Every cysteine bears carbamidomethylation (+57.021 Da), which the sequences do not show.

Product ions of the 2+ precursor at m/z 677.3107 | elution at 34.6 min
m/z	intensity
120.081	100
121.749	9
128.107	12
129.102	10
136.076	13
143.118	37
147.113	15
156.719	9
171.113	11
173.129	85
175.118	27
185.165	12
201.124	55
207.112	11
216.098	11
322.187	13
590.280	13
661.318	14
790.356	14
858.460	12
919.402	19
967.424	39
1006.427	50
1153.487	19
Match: SLFSEEAANEEK (0.99)
PTMs: none | Elemental formula: C57H88N14O24 | Theoretical neutral mass: 1352.6096 Da | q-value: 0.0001 | Precursor neutral mass: 1352.607 Da | Residues whose order the peaks leave open: S1-L2, A8-E11
Peak annotations: 120.081 [Imm-F]; 129.102 [y1-H2O]; 147.113 [y1]; 173.129 [a2]; 201.124 [b2]; 590.280 [y5]; 661.318 [y6]; 790.356 [y7]; 919.402 [y8]; 1006.427 [y9]; 1153.487 [y10]

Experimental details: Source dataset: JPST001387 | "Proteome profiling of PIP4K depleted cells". The sample comes from Homo sapiens. Recorded for this sample: strain: U2OS; material: cells. Peptides were produced with trypsin as the protease. Instrument = Q Exactive.